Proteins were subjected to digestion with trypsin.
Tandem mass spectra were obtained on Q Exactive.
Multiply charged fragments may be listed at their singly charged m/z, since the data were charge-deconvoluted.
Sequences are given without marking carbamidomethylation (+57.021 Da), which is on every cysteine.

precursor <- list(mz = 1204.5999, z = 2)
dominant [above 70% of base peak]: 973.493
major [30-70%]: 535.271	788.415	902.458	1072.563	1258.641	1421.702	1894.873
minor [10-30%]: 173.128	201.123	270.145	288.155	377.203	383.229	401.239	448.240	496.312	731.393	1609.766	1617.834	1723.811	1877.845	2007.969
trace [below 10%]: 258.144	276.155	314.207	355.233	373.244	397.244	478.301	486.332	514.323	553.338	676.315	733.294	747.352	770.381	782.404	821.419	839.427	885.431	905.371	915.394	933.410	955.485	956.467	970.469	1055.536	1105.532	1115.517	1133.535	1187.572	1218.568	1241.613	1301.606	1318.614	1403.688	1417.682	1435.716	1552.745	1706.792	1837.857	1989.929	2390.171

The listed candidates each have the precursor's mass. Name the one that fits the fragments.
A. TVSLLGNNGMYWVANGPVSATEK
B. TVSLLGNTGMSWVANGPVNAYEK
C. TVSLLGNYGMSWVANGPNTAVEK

Option A. The matched b and y ions number 21 for A, 9 for B and 9 for C.

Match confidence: confident
What each peak is: 276.155 -> y2 | 377.203 -> y3 | 448.240 -> y4 | 535.271 -> y5 | 731.393 -> y7 | 788.415 -> y8 | 902.458 -> y9 | 973.493 -> y10 | 1072.563 -> y11 | 1258.641 -> y12 | 1421.702 -> y13 | 1552.745 -> y14 | 1609.766 -> y15 | 1723.811 -> y16 | 1837.857 -> y17 | 1894.873 -> y18 | 2007.969 -> y19 | 201.123 -> b2 | 288.155 -> b3 | 401.239 -> b4 | 514.323 -> b5 | 258.144 -> y2-H2O | 885.431 -> y9-NH3 | 955.485 -> y10-H2O | 956.467 -> y10-NH3 | 1055.536 -> y11-NH3 | 1241.613 -> y12-NH3 | 1403.688 -> y13-H2O | 1706.792 -> y16-NH3 | 1877.845 -> y18-NH3 | 270.145 -> b3-H2O | 383.229 -> b4-H2O | 496.312 -> b5-H2O | 553.338 -> b6-H2O | 782.404 -> b8-NH3 | 839.427 -> b9-NH3 | 970.469 -> b10-NH3 | 1133.535 -> b11-NH3 | 1318.614 -> b12-H2O | 1417.682 -> b13-H2O | 173.128 -> a2 | 373.244 -> a4 | 486.332 -> a5 | 314.207 -> int SLL